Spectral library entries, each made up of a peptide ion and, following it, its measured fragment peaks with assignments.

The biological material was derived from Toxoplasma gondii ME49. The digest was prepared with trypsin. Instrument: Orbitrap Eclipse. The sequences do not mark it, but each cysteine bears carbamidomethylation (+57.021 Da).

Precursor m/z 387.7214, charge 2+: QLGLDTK
72.081	5	?
74.060	5	immonium T
83.060	5	?
84.044	25	immonium Q-NH3
84.081	35	immonium K-NH3
86.096	92	immonium L/I
87.055	3	?
88.039	5	immonium D
101.071	9	a1
101.107	4	immonium K
110.071	3	?
124.039	3	?
129.066	9	?
129.102	51	y1-H2O
130.086	20	y1-NH3
131.081	3	?
141.066	7	?
143.118	23	internal LG-CO
147.113	37	y1
169.134	5	?
171.076	3	?
171.113	13	internal LG
175.119	10	?
185.128	2	?
186.123	2	?
189.087	5	internal DT-CO
196.145	45	?
197.129	72	?
199.181	3	?
204.134	11	?
212.140	5	?
213.050	3	?
213.125	3	?
214.155	20	a2
217.082	5	internal DT
224.140	17	b2-H2O
225.124	18	b2-NH3
229.119	2	internal LD
230.151	18	y2-H2O
231.134	2	y2-NH3
242.152	3	b2
244.168	2	?
248.161	100	y2
254.864	2	?
274.187	4	?
281.161	14	b3-H2O
286.140	12	internal GLD
288.201	3	?
327.169	3	?
345.179	7	y3-H2O
363.188	31	y3
366.250	10	?
367.236	2	?
378.717	9	precursor-H2O 2+
394.246	15	b4-H2O
476.273	6	y4
509.273	40	b5-H2O
515.286	8	y5-H2O
533.294	62	y5
548.262	4	?
566.311	3	?
592.310	3	?
646.378	4	y6
661.341	3	?
Certainty: high, 99%